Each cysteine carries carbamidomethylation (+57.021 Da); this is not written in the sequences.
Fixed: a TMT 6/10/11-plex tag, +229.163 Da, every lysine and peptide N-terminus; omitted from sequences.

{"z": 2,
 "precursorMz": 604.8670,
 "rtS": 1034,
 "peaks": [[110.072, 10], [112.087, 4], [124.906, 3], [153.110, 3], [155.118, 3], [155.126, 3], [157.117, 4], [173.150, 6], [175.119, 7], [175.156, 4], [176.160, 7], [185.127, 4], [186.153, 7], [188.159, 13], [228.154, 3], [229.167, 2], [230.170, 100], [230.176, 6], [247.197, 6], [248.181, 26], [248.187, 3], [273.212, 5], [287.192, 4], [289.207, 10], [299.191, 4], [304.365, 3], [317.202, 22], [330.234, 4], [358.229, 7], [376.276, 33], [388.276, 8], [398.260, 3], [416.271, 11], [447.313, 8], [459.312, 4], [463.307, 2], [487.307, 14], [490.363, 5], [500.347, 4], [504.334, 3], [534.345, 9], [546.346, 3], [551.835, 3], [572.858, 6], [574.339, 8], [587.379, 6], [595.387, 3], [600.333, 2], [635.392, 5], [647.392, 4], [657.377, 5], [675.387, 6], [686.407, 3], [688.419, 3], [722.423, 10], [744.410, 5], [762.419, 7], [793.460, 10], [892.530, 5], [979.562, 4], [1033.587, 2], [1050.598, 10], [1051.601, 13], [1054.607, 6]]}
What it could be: {"SVASTSAK": "confident, 99%"}
Molecular formula: C46[13C]8H95N11[15N]2O17; Calculated mass: 1207.7178 Da; Matched intensity: 56%; Protein: Probable JmjC domain-containing histone demethylation protein 2C (JMJD1C, Q15652); Residues: 969-976; Protein's organism: Homo sapiens; Precursor neutral mass: 1207.719 Da
Peak annotations:
- cleaved tag, 230.170
- a1, 289.207
- b1, 317.202
- y1, 376.276
- a2, 388.276
- b2-H2O, 398.260
- b2, 416.271
- y2, 447.313
- a3, 459.312
- b3, 487.307
- y3, 534.345
- a4, 546.346
- b4, 574.339
- y4, 635.392
- a5, 647.392
- b5-H2O, 657.377
- b5, 675.387
- y5, 722.423
- b6-H2O, 744.410
- b6, 762.419
- y6, 793.460
- y7, 892.530

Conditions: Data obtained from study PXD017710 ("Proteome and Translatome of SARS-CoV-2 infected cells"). Species of origin: Homo sapiens. Protein cleavage by trypsin. Run on Q Exactive HF, fragmented with HCD.